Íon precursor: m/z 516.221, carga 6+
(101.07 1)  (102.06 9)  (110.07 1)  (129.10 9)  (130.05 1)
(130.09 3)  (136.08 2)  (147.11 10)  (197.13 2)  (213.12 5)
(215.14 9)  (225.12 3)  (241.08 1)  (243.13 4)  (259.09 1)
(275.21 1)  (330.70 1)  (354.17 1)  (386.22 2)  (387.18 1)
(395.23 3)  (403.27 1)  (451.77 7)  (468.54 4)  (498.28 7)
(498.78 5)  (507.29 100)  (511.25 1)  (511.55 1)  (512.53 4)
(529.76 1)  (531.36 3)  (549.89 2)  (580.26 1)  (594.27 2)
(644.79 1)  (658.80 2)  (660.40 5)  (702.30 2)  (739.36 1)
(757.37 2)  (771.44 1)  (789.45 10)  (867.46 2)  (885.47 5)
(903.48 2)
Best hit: RPSHGKHEDDEDEDEEEDQPRPDHPP
Match probability: 90%
Mods: none
Calculated monoisotopic mass: 3091.2776 Da
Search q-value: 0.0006
Neutral mass: 3091.282 Da
Peptide ends: one end was not made by the enzyme
Ion assignments: y2 = 213.12 | y9(2+) = 529.76 | y10(2+) = 594.27 | y11(2+) = 658.80 | b10(2+) = 580.26 | b10(3+) = 387.18 | b11(2+) = 644.79 | b12(2+) = 702.30 | b12(3+) = 468.54 | b13(3+) = 511.55 | b14(3+) = 549.89 | imm Q = 101.07 | imm E = 102.06 | imm H = 110.07

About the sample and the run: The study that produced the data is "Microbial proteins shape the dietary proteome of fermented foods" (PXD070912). Protease: trypsin. Spectra were acquired by HCD fragmentation; the instrument was Orbitrap Exploris 480.